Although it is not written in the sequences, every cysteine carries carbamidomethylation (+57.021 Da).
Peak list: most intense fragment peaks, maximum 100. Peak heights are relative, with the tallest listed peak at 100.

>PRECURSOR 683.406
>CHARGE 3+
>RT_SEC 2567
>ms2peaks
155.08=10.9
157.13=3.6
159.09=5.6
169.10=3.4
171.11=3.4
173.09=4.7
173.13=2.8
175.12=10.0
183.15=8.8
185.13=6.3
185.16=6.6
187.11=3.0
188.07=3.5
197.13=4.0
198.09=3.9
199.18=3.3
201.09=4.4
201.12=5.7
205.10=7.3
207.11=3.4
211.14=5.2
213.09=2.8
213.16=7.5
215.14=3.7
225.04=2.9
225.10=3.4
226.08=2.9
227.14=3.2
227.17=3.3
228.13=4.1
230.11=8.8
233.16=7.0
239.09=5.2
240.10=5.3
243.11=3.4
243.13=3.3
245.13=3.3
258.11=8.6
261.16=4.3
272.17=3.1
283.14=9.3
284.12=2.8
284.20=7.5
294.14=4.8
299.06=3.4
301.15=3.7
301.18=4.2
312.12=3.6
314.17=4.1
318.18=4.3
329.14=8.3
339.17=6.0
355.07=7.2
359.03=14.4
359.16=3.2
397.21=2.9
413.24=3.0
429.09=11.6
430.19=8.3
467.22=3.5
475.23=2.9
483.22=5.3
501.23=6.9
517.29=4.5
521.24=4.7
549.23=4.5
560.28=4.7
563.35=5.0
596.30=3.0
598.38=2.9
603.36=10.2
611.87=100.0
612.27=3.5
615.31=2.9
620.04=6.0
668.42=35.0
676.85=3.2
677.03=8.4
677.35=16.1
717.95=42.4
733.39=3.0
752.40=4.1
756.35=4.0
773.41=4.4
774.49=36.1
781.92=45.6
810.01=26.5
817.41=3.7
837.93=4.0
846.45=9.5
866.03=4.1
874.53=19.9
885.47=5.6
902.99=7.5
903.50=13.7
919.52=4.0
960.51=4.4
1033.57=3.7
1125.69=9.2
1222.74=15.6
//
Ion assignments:
b2-H2O: 155.08
int. AI-CO: 157.13
int. VA: 171.11
b2: 173.09
y1: 175.12
int. LP-CO: 183.15
int. AI: 185.13
int. IV-CO: 185.16
int. EA: 201.09
int. LP: 211.14
int. IV: 213.16
int. TQ: 230.11
int. QE-H2O: 240.10
int. PF: 245.13
int. QE: 258.11
y2: 272.17
b3-H2O: 283.14
b3-NH3: 284.12
int. AIV: 284.20
b3: 301.15
int. EAI: 314.17
int. FVA: 318.18
int. QEA: 329.14
int. TQE: 359.16
int. EAIV: 413.24
b4: 430.19
b5-H2O: 483.22
b5: 501.23
y10++: 563.35
b6-H2O: 596.30
y5: 598.38
y11-NH3++: 603.36
y11++: 611.87
y12++: 668.42
y13++: 717.95
y14++: 774.49
y15++: 810.01
y16++: 874.53
y10: 1125.69
y11: 1222.74
Assignment: ATQEAIVLPPFVAIAVRPR
Reliability: very strong, 99%
Modifications: none
Calculated mass: 2047.1942 Da
Bond coverage: 11 of 18
Observed mass: 2047.196 Da

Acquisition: The analysed material came from Nicotiana benthamiana. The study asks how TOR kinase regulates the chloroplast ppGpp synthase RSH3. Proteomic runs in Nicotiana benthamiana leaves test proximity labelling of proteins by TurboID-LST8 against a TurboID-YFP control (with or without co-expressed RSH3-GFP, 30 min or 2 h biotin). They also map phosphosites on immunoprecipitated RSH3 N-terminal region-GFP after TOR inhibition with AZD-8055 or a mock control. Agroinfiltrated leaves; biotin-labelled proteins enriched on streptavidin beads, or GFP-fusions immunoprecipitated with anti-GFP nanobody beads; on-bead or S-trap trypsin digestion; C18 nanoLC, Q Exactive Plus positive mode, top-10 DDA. Sample conditions: material: leaf; treatment: biotin labelling; extract: streptavidin enrichment of biotinylated proteins. Proteolysis was carried out with trypsin. The data were collected using HCD fragmentation.